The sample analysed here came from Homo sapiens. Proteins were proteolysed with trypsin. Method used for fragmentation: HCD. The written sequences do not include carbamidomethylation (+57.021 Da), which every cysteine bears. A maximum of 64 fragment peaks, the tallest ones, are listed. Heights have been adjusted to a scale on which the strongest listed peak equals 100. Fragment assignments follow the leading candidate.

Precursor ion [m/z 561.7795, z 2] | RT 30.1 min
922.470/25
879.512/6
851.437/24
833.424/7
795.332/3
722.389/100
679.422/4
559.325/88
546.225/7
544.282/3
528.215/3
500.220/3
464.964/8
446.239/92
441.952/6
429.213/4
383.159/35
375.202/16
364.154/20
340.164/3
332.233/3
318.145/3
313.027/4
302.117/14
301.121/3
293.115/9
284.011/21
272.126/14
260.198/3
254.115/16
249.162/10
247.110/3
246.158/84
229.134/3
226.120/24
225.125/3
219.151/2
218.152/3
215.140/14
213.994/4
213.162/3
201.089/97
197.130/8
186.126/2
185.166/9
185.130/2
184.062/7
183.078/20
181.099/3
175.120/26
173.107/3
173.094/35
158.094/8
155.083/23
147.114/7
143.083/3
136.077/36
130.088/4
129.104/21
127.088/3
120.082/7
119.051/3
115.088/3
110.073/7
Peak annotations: 115.09 -> internal AA-CO, 136.08 -> Y immonium, 143.08 -> internal AA, 158.09 -> y1-NH3+, 173.09 -> a2+, 175.12 -> y1+, 183.08 -> b2-H2O+, 185.13 -> internal IA, 201.09 -> b2+, 229.13 -> y2-NH3+, 246.16 -> y2+, 254.12 -> b3-H2O+, 272.13 -> b3+, 293.12 -> internal EY, 364.15 -> internal AEY, 375.20 -> y3+, 383.16 -> b4-H2O+, 429.21 -> y4-NH3+, 446.24 -> y4+, 546.23 -> b5-H2O+, 559.33 -> y5+, 722.39 -> y6+, 833.42 -> y7-H2O+, 851.44 -> y7+, 922.47 -> y8+
Peptide: EAAEYIAQ[+0.9840]AR
How sure: very high, 99%
PTMs: deamidation on Q8
Calculated mass: 1121.5353 Da
Matched intensity: 75%
Cleavages seen: 8 of 9
From protein: Peroxisomal biogenesis factor 3 (PEX3, P56589)
Residues the ladder does not order: E1-A2